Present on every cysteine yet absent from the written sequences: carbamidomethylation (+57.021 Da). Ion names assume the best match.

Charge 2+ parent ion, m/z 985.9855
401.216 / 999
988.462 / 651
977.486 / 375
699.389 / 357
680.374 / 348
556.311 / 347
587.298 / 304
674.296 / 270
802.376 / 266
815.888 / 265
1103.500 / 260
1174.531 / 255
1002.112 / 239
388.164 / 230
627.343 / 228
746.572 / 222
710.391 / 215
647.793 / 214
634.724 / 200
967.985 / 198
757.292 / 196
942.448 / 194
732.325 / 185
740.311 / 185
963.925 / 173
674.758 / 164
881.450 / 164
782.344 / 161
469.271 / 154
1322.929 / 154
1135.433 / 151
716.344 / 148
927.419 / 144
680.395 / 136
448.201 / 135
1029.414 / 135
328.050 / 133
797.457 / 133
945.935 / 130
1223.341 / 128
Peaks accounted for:
* 401.216 = y3 +PER
* 587.298 = y4 +W
* 802.376 = y6 +SQ
* 988.462 = y7 +W
* 1103.500 = y8 +D
* 1174.531 = y9 +A
* 815.888 = y15^2
* 469.271 = b6
* 627.343 = b8 +GT
* 797.457 = b10 +AV
* 680.374 = b9-H2O
* 977.486 = precursor-NH3^2
Candidate peptides: {"AAVVGAGTAVADWSQWPER": "99%"}
Modifications: none; Theoretical neutral mass: 1969.9646 Da; Error: -4.1 ppm; Intensity explained: 44%; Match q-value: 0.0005; Neutral mass: 1969.956 Da

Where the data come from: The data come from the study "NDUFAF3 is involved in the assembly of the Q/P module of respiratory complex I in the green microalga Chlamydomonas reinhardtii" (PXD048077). Source organism: Chlamydomonas reinhardtii. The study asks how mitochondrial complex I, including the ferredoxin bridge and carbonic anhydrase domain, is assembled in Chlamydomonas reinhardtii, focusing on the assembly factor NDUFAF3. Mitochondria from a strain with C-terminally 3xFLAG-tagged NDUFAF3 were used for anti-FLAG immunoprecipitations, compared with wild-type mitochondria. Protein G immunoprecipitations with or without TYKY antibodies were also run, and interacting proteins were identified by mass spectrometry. Sample conditions: material: purified mitochondria; extract: immunoprecipitation eluate. Digestion: trypsin. The instrument in this experiment was Q Exactive.